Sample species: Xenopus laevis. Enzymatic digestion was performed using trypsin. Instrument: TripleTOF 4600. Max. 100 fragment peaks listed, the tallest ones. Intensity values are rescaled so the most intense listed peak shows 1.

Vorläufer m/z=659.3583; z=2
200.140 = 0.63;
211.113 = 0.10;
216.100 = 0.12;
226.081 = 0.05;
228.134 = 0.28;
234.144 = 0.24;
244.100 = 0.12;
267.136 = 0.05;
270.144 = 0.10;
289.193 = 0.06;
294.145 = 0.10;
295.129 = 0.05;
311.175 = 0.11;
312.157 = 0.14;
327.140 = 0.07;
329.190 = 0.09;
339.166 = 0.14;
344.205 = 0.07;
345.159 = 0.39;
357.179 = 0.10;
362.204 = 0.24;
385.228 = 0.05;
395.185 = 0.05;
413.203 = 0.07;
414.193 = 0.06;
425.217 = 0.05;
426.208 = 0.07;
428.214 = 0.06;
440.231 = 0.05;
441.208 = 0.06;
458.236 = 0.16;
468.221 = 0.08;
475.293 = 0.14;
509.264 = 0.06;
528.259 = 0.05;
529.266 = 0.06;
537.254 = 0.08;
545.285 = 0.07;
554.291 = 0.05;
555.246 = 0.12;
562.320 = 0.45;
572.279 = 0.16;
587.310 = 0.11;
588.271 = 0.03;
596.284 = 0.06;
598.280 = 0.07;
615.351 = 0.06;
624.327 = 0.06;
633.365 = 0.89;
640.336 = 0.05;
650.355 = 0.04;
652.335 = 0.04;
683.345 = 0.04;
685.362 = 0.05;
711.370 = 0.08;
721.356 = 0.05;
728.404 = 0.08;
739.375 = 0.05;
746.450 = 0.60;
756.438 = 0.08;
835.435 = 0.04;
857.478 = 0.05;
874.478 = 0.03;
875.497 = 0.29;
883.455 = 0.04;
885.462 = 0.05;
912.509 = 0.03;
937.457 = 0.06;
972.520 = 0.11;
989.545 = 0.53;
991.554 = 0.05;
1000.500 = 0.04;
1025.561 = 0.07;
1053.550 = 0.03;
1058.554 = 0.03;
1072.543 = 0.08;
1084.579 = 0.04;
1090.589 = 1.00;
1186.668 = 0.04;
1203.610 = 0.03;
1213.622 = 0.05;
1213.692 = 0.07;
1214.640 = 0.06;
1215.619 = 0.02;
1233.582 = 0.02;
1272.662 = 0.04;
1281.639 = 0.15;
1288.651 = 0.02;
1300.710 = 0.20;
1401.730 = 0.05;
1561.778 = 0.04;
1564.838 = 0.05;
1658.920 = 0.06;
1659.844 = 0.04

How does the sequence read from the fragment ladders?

Charge 2+ and m/z 659.3583 put the neutral mass of the precursor at 1316.702 Da.

y fragments, read from the C-terminus, starting with one water and one proton (19.018):
y2 234.144: +215.126 = a gap consistent with K + S
y3 362.204: +128.060 = Q
y4 475.293: +113.089 = L/I
y5 562.320: +87.027 = S
y6 633.365: +71.045 = A
y7 746.450: +113.085 = L/I
y8 875.497: +129.047 = E
y9 989.545: +114.048 = N
y10 1090.589: +101.044 = T
Last y ion to whole peptide (MH+): 227.12 = a gap consistent with A + R, or L/I + N, or Q + V

b series | from N-terminus | start H+ (1.007):
b2 228.134: +227.127 = a gap consistent with A + R, or L/I + N, or Q + V
b3 329.190: +101.056 = T
b5 572.279: +243.089 = a gap consistent with D + Q, or E + N, or G + W
b6 685.362: +113.083 = L/I
b ion 1084.579: +399.217 = a stretch of undetermined residues
Going from the last b ion to the whole peptide (MH+ minus water): 215.12 = a gap consistent with K + S

Putting the steps together: <gap 227.127>TNELASLQ<gap 215.126>. This is not a full sequence. Each L may be isoleucine.

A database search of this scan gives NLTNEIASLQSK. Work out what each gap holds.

NL weighs 227.127, for the gap of 227.127.
SK weighs 215.127, for the gap of 215.126.
Calculated mass 1316.694 Da; observed 1316.702 Da.

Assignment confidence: 0.99
What each peak is:
- 234.144: y2
- 362.204: y3
- 475.293: y4
- 562.320: y5
- 633.365: y6
- 746.450: y7
- 875.497: y8
- 989.545: y9
- 1090.589: y10
- 228.134: b2
- 329.190: b3
- 572.279: b5
- 685.362: b6
- 1084.579: b10
- 615.351: y6-H2O
- 857.478: y8-H2O
- 972.520: y9-NH3
- 1186.668: y11-NH3
- 211.113: b2-NH3
- 311.175: b3-H2O
- 312.157: b3-NH3
- 425.217: b4-H2O
- 426.208: b4-NH3
- 555.246: b5-NH3
- 739.375: b7-NH3
- 200.140: a2
- 650.355: parent-H2O^2+
- 216.100: int(TN)
- 357.179: int(NEI)